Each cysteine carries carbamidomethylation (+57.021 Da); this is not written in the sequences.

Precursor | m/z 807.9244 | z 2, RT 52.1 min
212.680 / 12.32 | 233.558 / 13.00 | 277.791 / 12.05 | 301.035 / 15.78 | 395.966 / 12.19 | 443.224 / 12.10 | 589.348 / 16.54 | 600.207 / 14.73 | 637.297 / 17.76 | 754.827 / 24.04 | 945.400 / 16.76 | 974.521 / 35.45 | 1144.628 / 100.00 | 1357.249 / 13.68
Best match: ADQGVGLAQWMGILR
Match probability: 0.60
Also possible: other - 0.40
Measured neutral mass: 1613.834 Da
Annotated peaks: 589.348: y5 | 974.521: y8 | 1144.628: y10

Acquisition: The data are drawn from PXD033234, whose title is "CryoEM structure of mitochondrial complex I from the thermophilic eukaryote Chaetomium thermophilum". The sample material stems from Thermochaetoides thermophila. Mitochondrial complex I was purified from the thermophilic fungus Chaetomium thermophilum for a cryo-EM structure study. A single proteomic run checks the protein composition of the purified complex. Sample details: material: purified mitochondrial complex I. The digestion used trypsin. Instrument = Orbitrap Fusion Lumos; fragmentation = HCD.